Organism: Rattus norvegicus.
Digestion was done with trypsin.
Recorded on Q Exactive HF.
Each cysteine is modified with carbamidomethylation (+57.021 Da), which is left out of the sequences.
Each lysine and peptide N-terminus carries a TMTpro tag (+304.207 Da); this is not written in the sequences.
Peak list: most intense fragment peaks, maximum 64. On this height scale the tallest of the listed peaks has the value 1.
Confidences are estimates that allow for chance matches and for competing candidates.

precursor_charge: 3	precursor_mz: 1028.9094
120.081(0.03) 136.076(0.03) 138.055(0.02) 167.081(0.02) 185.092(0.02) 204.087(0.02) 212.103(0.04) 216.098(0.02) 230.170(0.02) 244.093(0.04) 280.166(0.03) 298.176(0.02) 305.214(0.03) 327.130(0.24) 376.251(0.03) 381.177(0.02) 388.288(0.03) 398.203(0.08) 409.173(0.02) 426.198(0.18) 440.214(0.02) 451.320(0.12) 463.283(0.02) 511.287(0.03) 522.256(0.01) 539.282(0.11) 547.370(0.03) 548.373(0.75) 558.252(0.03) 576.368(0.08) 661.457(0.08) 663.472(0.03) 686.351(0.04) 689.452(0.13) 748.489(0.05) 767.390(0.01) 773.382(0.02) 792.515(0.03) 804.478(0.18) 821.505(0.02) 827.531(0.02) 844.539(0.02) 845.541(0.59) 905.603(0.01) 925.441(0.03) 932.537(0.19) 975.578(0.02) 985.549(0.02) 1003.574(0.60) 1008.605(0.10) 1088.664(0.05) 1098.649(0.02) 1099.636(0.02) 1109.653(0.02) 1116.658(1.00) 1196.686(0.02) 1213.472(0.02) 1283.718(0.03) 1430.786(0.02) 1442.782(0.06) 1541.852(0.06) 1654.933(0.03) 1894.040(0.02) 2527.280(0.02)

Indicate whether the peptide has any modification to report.
Negative.

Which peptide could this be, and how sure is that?
ASLLDQALPNDVLFSSTYPSLPK [high, 99%]

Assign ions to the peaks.
  120.081 imm F
  136.076 imm Y
  167.081 internal PS-H2O
  185.092 internal PS
  212.103 internal PN
  216.098 internal DQ-CO
  244.093 internal DQ
  280.166 internal PSL-H2O
  298.176 internal PSL
  305.214 tag ion
  327.130 internal PND
  376.251 b1
  426.198 internal PNDV
  440.214 internal LPND
  451.320 y1
  463.283 b2
  539.282 internal PNDVL
  548.373 y2
  576.368 b3
  661.457 y3
  686.351 internal PNDVLF
  689.452 b4
  748.489 y4
  804.478 b5
  827.531 y5-H2O
  845.541 y5
  932.537 b6
  975.578 a7
  1003.574 b7
  1008.605 y6
  1088.664 a8
  1098.649 b8-H2O
  1099.636 b8-NH3
  1109.653 y7
  1116.658 b8
  1196.686 y8
  1283.718 y9
  1430.786 y10
  1442.782 b11
  1541.852 b12
  1654.933 b13

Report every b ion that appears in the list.
b1, b2, b3, b4, b5, b6, b7, b8, b11, b12 and b13.

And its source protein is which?
Signal-induced proliferation-associated 1 like 1 (Sipa1l1, F1LS65), residues 1604 to 1626.

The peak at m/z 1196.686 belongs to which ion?
The peak at m/z 1196.686 is y8: the last 8 residues (STYPSLPK), charge 1+.

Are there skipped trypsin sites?
It has none.